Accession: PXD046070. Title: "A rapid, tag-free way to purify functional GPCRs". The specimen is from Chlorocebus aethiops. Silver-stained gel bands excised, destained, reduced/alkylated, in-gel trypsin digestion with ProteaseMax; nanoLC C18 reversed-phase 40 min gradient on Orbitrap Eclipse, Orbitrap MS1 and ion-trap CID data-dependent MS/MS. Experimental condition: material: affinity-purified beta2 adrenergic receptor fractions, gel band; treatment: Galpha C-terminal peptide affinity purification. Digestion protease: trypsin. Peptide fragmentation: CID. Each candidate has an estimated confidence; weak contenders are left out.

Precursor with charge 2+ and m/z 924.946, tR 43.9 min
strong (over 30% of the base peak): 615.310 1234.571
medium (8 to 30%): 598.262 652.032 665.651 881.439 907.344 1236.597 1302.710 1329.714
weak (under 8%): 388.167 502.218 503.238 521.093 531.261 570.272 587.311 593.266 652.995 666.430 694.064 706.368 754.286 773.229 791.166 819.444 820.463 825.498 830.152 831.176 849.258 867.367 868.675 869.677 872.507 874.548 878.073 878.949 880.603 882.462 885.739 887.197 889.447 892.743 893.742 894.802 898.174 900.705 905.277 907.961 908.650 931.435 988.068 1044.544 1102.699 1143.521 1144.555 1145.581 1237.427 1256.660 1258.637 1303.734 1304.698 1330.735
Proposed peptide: NLC(+57.02)NIPC(+57.02)SALLSSDITA
Posterior probability: 70%
Neutral mass: 1847.877 Da
Labelled peaks: 388.167 (b3+), 502.218 (b4+), 593.266 (y6+), 598.262 (b5-NH3+), 615.310 (b5+), 706.368 (y7+), 819.444 (y8+), 872.507 (y9-H2O+), 1143.521 (b10+), 1234.571 (y12+), 1256.660 (b11+), 1329.714 (y13-H2O+), 1330.735 (y13-H2O+ 13C)